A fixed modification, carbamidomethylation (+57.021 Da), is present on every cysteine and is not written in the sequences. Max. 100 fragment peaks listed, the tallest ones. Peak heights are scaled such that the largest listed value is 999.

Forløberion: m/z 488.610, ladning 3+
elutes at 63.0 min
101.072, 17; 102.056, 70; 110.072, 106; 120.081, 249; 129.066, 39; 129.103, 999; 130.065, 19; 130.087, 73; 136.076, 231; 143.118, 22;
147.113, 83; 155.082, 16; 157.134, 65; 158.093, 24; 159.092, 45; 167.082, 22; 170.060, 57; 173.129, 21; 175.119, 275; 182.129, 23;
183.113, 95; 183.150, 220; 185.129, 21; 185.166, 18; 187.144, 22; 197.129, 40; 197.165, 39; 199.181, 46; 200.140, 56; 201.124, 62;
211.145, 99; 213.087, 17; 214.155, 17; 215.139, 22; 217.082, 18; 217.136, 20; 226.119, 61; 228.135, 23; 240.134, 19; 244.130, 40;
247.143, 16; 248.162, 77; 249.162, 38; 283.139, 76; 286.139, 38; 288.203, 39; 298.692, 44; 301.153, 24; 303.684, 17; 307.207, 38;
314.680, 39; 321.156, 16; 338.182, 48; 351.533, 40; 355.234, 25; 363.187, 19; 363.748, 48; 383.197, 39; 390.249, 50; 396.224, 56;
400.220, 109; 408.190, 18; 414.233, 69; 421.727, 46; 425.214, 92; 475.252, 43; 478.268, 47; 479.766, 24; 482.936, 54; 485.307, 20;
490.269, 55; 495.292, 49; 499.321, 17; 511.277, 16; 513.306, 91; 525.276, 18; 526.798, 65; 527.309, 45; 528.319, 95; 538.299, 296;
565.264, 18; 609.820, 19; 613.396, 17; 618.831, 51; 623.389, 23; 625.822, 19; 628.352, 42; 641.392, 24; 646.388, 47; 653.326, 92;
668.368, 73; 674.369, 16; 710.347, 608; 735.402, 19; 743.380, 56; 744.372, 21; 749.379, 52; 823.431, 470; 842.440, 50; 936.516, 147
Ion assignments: 136.08 (imm(Y)) | 158.09 (y1-17) | 175.12 (y1) | 211.15 (b2-17) | 286.14 (internal-LGD) | 301.15 (internal-GDK) | 321.16 (y2-17) | 338.18 (y2) | 383.20 (b4-17) | 400.22 (b4) | 408.19 (y3-17) | 414.23 (internal-GDKI) | 425.21 (y3) | 482.94 (parent-17^3) | 528.32 (b5) | 538.30 (y4) | 618.83 (y11^2) | 623.39 (b6-18) | 641.39 (b6) | 653.33 (y5) | 668.37 (y12^2) | 710.35 (y6) | 823.43 (y7) | 936.52 (y8)
Suggested sequence: KVGDKILGDLSYR, probability 99%
Modifications: none
Molecular formula: C65H110N18O20
Bond coverage: 11 of 12
Protein: Mediator of RNA polymerase II transcription subunit 17 (MED17, Q9NVC6)
Position in protein: 198-210
Organism: Homo sapiens
Order not fixed by the main ion series: G3-D4

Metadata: Organism of origin: Homo sapiens. Experimental condition: material: peripheral blood mononuclear cells; treatment: inflammatory stimulation plus dexamethasone; extract: nuclear proteins; method: Q Exactive LC-MS/MS. Digest: trypsin. The peptide ions were fragmented by HCD.